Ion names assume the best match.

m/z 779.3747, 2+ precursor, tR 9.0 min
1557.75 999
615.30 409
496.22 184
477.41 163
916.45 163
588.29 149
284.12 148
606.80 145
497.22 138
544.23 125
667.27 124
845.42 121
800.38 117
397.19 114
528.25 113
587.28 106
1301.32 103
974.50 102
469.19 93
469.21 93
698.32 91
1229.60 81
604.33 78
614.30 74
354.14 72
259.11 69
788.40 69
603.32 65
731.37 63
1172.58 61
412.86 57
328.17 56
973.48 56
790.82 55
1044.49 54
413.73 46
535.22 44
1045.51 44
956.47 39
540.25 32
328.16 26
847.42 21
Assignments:
615.30  y16++
496.22  b7-H2O
916.45  y11
845.42  y10
1229.60  y16
788.40  y9
603.32  y6
731.37  y8
1172.58  y15
973.48  y12
956.47  y12-NH3
Putative peptide: ADAAGGAAGAGGGAGGGEKR (0.90)
Explained intensity: 26%
Cleavages seen: 8 of 19
Order not shown by the fragments: A1-A4, G6-A8, G13-A14, G15-R20

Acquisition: This sample is of Chlamydomonas reinhardtii origin. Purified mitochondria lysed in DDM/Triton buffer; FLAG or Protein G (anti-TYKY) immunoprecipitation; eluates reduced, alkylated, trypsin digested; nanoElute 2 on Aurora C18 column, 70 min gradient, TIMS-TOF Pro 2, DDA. Digest: trypsin. Mass spectrometer: Q Exactive.